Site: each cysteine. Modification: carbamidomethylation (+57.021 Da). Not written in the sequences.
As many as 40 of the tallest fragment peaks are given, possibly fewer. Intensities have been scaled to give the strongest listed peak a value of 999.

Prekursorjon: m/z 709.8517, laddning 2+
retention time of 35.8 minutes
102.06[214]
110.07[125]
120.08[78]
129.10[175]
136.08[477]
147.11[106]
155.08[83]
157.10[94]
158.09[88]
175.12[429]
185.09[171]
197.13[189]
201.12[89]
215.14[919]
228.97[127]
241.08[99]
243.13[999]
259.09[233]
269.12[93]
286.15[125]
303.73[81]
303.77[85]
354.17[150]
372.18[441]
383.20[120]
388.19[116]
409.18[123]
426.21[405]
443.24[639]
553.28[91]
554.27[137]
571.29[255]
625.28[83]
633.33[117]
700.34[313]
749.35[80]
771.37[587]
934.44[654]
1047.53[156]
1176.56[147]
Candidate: LEELYAEQPGNR
Posterior probability: 0.99
Modified residues: none | From protein: Proteasome-associated protein ECM29 homolog (CG8858, Q9V677) | Location: 1467-1478 | Order not shown by the fragments: L1-E2, P9-N11
Identified fragments: b2 (243.13) | a2 (215.14) | y8 (934.44) | y4 (443.24) | y7 (771.37) | imm Y (136.08) | b3 (372.18) | y1 (175.12) | y4-NH3 (426.21) | y6 (700.34) | y5 (571.29) | internal EE (259.09) | imm E (102.06) | y9 (1047.53) | b3-H2O (354.17) | y10 (1176.56) | y5-NH3 (554.27) | internal EE-H2O (241.08) | internal PGN (269.12) | y1-NH3 (158.09) | internal PG (155.08)

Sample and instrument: Sample: Drosophila melanogaster. The study asks how Drosophila Neuroligin 2 (DNlg2) controls F-actin assembly at the neuromuscular junction. Mass spectrometry was used to find DNlg2-interacting proteins. One experiment used GFP-Trap pull-down of EGFP-tagged DNlg2 against a GFP-only control. The other used GST pull-downs of the extracellular and intracellular DNlg2 fragments incubated with adult fly head lysate. Conditions of this sample: extract: affinity pull-down. Peptides were produced with trypsin as the protease. The fragmentation method was HCD, and the measurements were made on Q Exactive.